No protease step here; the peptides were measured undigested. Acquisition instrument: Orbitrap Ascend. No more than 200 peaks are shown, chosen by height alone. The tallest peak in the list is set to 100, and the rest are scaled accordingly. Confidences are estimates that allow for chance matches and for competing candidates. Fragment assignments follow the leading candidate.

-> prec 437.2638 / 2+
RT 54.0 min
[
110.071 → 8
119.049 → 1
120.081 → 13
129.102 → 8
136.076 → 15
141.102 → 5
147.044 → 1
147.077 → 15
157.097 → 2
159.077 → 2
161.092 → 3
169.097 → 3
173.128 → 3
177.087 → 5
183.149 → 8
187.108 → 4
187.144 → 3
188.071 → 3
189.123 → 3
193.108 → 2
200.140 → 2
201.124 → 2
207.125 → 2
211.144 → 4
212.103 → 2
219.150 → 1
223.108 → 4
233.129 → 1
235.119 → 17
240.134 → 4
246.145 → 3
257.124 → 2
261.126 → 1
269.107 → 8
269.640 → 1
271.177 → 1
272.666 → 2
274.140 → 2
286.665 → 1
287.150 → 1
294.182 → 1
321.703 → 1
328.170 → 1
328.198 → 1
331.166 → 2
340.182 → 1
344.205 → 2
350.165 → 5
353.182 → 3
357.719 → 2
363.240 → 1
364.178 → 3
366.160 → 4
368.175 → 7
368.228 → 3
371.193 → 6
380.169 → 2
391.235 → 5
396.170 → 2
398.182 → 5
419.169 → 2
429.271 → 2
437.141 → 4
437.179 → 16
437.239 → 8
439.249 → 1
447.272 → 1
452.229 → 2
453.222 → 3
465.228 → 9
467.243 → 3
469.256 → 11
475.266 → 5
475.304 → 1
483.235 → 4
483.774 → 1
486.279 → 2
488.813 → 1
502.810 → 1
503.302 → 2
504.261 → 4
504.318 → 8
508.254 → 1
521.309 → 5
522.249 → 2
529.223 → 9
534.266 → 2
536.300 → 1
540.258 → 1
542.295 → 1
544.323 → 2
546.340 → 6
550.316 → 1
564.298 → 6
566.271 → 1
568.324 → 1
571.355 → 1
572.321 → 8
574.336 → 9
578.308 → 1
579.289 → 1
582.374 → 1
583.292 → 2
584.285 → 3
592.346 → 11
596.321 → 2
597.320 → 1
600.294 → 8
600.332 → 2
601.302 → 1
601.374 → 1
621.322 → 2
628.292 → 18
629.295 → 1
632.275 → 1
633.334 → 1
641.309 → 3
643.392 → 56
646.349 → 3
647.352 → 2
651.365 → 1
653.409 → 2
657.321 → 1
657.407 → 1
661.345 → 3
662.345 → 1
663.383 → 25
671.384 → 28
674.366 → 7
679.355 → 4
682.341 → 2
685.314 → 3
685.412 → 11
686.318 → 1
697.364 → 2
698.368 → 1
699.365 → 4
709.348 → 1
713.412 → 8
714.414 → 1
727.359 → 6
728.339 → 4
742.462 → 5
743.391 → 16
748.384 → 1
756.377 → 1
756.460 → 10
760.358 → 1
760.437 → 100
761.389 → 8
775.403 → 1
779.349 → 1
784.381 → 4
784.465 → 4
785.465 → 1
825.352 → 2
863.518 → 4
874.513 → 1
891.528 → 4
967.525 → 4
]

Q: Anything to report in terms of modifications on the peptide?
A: None to report.

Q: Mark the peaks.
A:
mz,ion
120.081,imm F
183.149,a2
189.123,y2
211.144,b2
240.134,int(PAA)
271.177,int(AAK)
328.198,int(AAKG)
368.228,int(PAAK)
521.309,y5
572.321,int(PAAKGF)
592.346,y6
663.383,y7
760.437,y8
784.465,b8
785.465,b8 isotope

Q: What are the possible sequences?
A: {"LPAAKGFVA": "99%"}

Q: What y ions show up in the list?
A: y2, y5, y6, y7 and y8.